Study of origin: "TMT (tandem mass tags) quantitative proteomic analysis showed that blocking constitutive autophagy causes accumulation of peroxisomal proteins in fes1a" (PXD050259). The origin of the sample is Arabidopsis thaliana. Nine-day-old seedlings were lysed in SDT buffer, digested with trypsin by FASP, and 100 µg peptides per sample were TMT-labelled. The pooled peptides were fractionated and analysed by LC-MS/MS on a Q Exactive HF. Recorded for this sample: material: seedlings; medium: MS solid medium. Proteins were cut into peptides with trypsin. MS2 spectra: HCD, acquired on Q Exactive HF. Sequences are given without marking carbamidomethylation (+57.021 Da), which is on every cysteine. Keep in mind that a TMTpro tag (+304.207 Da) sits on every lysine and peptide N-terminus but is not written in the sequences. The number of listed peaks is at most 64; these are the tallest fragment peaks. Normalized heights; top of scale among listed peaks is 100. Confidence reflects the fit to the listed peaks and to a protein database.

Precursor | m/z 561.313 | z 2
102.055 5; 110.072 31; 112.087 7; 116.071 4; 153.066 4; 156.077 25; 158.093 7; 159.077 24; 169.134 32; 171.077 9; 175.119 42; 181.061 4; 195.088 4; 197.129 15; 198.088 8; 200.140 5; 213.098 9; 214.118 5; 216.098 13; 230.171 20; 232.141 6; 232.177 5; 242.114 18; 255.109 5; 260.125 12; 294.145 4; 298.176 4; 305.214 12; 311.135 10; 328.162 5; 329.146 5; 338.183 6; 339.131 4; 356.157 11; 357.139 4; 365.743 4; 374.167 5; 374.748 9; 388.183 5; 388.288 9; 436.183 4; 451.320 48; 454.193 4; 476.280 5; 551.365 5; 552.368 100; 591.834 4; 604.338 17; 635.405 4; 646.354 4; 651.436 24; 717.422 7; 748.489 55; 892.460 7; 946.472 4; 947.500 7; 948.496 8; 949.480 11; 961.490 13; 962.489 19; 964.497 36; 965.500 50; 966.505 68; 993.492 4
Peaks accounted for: y1 = 175.119; y6 = 646.354; b2 = 476.280; b4 = 604.338; b5 = 717.422; y1-NH3 = 158.093; y3-NH3 = 388.183; imm E = 102.055; imm R-NH3 = 112.087; whole tag = 305.214
Top hit: GNAGLTER
Estimated confidence: fairly confident, 90%
Formula: C40[13C]7H81N13[15N]2O16 | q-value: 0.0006 | Observed mass: 1120.611 Da